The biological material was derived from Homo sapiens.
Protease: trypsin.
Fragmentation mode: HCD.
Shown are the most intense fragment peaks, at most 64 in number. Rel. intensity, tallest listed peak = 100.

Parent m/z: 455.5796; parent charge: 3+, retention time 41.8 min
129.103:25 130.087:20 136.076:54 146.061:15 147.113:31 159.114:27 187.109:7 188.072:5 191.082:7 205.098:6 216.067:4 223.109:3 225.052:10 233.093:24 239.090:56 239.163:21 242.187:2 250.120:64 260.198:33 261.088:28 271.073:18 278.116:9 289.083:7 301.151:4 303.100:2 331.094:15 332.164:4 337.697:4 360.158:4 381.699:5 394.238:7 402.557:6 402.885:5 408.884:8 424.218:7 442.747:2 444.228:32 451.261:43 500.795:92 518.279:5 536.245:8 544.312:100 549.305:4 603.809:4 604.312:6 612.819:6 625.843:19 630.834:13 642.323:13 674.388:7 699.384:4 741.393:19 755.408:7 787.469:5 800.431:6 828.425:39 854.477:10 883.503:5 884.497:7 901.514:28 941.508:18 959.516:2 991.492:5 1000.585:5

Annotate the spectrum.
y1 +K at 147.113 | y2 +L at 260.198 | y5 +REE at 674.388 | y5 2+ at 337.697 | y6 +I at 787.469 | y6 2+ at 394.238 | y7 +N at 901.514 | y7 2+ at 451.261 | y8 +V at 1000.585 | y8 2+ at 500.795 | y9 2+ +S at 544.312 | y10 2+ +Y at 625.843 | b2 +NY at 278.116 | y1-H2O at 129.103 | y1-NH3 at 130.087 | y2-H2O at 242.187 | y7-H2O at 883.503 | y7-NH3 2+ at 442.747 | b2-NH3 at 261.088 | a2 at 250.120 | internal-SV-CO at 159.114 | internal-SV at 187.109 | internal-SVN at 301.151 | immonium Y at 136.076

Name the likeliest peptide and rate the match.
NYSVNIREELK
Assignment confidence: high, 99%
Also possible: nothing close

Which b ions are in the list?
b2.

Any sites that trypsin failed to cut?
The missed-cleavage count is 1, with no cut after R7.